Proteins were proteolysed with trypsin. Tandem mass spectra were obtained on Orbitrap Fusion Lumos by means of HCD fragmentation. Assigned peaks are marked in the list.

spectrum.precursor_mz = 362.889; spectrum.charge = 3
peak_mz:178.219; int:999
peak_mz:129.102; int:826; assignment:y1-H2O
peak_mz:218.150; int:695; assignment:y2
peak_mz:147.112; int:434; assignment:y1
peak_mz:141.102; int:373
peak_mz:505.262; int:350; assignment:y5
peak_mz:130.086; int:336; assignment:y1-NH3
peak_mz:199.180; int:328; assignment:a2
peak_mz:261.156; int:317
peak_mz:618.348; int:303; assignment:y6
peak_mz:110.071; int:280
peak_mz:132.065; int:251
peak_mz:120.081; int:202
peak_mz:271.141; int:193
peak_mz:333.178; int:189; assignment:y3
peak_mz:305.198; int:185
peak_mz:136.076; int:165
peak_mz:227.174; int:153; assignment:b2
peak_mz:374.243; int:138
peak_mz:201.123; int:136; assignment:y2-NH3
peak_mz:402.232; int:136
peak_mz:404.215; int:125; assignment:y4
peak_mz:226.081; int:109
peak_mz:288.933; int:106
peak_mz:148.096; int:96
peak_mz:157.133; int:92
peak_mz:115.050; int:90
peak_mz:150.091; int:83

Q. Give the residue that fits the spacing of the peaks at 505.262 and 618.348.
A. That is a gap of 113.086, so it matches leucine or isoleucine (L/I) (residue mass 113.084).

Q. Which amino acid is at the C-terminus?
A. K, that is, lysine.

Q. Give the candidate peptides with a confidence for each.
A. {"ILK(+114.04)LTADAK": "99%"}

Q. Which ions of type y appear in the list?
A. y1, y2, y3, y4, y5 and y6.

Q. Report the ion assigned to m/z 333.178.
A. m/z 333.178 is identified as y3, representing the last 3 residues (DAK), charge 1+.